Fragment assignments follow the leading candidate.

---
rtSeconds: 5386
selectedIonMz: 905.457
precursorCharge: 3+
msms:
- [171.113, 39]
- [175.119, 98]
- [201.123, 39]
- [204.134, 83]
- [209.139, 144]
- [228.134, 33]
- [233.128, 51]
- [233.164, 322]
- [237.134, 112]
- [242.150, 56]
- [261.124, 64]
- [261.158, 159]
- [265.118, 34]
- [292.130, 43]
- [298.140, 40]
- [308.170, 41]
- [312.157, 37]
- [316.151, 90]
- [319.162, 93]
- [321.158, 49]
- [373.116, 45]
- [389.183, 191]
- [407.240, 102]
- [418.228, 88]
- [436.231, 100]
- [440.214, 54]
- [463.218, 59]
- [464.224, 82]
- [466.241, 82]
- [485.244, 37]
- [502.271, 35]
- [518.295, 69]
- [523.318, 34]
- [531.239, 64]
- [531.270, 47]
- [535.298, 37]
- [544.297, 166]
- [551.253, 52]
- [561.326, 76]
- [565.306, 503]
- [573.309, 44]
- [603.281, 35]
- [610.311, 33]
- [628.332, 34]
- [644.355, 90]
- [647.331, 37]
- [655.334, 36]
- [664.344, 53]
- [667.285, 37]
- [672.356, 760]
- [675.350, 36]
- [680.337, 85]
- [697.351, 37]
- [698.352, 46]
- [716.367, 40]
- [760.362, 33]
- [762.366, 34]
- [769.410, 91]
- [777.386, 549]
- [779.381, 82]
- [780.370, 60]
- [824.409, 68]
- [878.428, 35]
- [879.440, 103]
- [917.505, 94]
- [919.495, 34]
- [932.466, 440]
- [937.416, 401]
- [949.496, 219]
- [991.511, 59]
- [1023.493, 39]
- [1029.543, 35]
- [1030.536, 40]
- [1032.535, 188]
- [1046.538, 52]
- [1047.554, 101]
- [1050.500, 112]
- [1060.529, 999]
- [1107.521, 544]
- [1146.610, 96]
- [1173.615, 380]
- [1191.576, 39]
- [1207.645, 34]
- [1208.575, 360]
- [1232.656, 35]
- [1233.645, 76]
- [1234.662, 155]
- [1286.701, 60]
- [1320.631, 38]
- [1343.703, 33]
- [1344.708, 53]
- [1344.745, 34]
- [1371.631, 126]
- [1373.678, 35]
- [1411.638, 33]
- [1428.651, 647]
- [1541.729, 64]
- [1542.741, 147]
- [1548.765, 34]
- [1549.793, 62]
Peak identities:
171.113  int GL
175.119  y1
209.139  a2
228.134  int VQ
233.128  int PY-CO
237.134  b2
242.150  int QL
261.124  int PY
265.118  int YT
292.130  int YQ
308.170  int GLH
312.157  int PDV
321.158  y2-NH3
373.116  int C(cam)PD
389.183  int QPY
407.240  b4
436.231  int GLHQ
440.214  int PDVQ
466.241  y3
518.295  int YQLI
544.297  b5
565.306  y4
655.334  b6-NH3
672.356  b6
680.337  y5
760.362  y6-NH3
762.366  y13-H2O^2
769.410  b7
777.386  y6
824.409  b15-NH3^2
932.466  b8
937.416  y7
1032.535  a9
1050.500  y8
1060.529  b9
1107.521  y9
1173.615  b10
1208.575  y10
1286.701  b11
1343.703  b12
1344.708  b12 M+1
1371.631  y11
1411.638  y12-NH3
1428.651  y12
1541.729  y13
Leading candidate: HVGLHQPYQLIGYTGLC(cam)PDVQYR (confidence 0.99)
Monoisotopic mass: 2713.3435 Da | Explained intensity: 69% | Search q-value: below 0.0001 | Neutral mass: 2713.349 Da | Residues the ladder does not order: H1-V2, G3-L4, Q21-Y22

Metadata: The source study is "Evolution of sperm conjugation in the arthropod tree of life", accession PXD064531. Sample details: organism: Cuerna striata; material: spermatostyles (pooled from several males); extract: SDS-PAGE gel slice, in-gel tryptic digest; fraction: gel slice 4. The proteins underwent trypsin digestion. What were the spectra measured on? Orbitrap Fusion Lumos.